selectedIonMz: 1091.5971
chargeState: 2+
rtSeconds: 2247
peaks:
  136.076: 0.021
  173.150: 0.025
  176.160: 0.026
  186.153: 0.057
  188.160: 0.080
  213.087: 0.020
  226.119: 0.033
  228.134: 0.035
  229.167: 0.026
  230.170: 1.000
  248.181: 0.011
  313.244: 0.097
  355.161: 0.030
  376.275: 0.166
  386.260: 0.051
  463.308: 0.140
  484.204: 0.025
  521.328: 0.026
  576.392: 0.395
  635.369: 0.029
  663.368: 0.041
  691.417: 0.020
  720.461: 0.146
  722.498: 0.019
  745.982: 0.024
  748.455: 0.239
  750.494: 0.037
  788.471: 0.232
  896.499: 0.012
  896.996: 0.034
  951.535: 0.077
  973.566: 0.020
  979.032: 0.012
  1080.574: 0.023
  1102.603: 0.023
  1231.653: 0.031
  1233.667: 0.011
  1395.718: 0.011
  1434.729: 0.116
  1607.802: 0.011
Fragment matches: y1 = 376.28; y2 = 463.31; y3 = 576.39; y4 = 691.42; y5 = 788.47; y6 = 951.54; y7 = 1080.57; y10 = 1434.73; y11 2+ = 896.50; b2 = 228.13; b4 = 748.46; b6 = 973.57; b7 = 1102.60; b8 = 1231.65; a4 = 720.46; internal PD = 213.09; internal PQ = 226.12; internal PQE = 355.16; internal PQEE = 484.20; internal YK[+229.1629] = 521.33; internal NYK[+229.1629] = 635.37; immonium Y = 136.08; whole tag = 230.17
Best candidate: LNYK[+229.1629]PQEEYPDLSK[+229.1629]
Estimated probability: 99%
Close rivals: none close
Formula: C94[13C]8H158N20[15N]2O30; Share of listed intensity explained: 83%; Bonds covered: 11 of 13; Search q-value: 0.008; Species: Mus musculus; Residues the ladder does not order: L1-N2, P5-Q6

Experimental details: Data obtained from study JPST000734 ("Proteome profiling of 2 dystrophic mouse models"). The material is from Mus musculus. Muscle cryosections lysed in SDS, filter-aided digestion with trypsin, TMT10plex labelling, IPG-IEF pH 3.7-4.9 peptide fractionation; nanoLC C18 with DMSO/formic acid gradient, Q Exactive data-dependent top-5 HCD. Sample conditions: strain: C57BL/6 background; material: tibialis anterior muscle; health: mixed: healthy and Duchenne muscular dystrophy models; multiplexed genotypes: wild type, mdx, mdx52 (3 mice each); fraction: IEF fraction 65. Digestion: trypsin. Setup: Q Exactive, HCD.